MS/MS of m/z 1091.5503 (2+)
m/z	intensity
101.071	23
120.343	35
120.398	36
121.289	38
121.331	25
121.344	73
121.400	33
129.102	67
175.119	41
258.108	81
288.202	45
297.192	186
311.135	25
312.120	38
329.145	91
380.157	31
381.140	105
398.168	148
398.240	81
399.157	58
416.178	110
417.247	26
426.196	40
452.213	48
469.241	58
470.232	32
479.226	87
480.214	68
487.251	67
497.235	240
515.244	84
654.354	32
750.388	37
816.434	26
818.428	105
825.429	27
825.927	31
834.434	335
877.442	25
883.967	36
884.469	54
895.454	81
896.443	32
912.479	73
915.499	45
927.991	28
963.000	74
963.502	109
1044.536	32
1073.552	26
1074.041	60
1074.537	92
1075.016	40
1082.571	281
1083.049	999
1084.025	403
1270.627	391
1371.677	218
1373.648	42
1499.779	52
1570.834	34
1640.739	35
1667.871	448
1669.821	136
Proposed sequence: QEASVPAKTPEELQQEELR, secure, 99%
Intensity explained: 67%; Neutral mass: 2181.086 Da; Order not shown by the fragments: Q1-E2, P6-A7, P10-E11, L13-E16
Peak annotations:
101.071	23	a1
120.343	35	n/a
120.398	36	n/a
121.289	38	n/a
121.331	25	n/a
121.344	73	n/a
121.400	33	n/a
129.102	67	n/a
175.119	41	y1
258.108	81	b2
288.202	45	y2
297.192	186	internal-PAK
311.135	25	b3-H2O
312.120	38	b3-NH3
329.145	91	b3
380.157	31	n/a
381.140	105	n/a
398.168	148	b4-H2O
398.240	81	internal-PAKT
399.157	58	b4-NH3
416.178	110	b4
417.247	26	y3
426.196	40	n/a
452.213	48	n/a
469.241	58	n/a
470.232	32	n/a
479.226	87	n/a
480.214	68	n/a
487.251	67	a5
497.235	240	b5-H2O
515.244	84	b5
654.354	32	n/a
750.388	37	y12²⁺
816.434	26	n/a
818.428	105	n/a
825.429	27	y14-H2O²⁺
825.927	31	y14-NH3²⁺
834.434	335	y14²⁺
877.442	25	n/a
883.967	36	y15²⁺
884.469	54	y15²⁺ iso1
895.454	81	b9-NH3
896.443	32	n/a
912.479	73	b9
915.499	45	y7
927.991	28	n/a
963.000	74	y17²⁺
963.502	109	y17²⁺ iso1
1044.536	32	y8
1073.552	26	n/a
1074.041	60	n/a
1074.537	92	n/a
1075.016	40	n/a
1082.571	281	n/a
1083.049	999	precursor-NH3²⁺
1084.025	403	n/a
1270.627	391	y10
1371.677	218	y11
1373.648	42	n/a
1499.779	52	y12
1570.834	34	n/a
1640.739	35	n/a
1667.871	448	y14
1669.821	136	n/a

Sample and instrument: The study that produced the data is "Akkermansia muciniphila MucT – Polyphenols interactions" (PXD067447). The sample comes from Akkermansia muciniphila ATCC BAA-835. Recorded for this sample: strain: MucT (ATCC BAA-835); material: cells; medium: basal medium; treatment: vehicle control; time: 21 h. Proteins were cut into peptides with trypsin. Measured on Orbitrap Exploris 480 (HCD).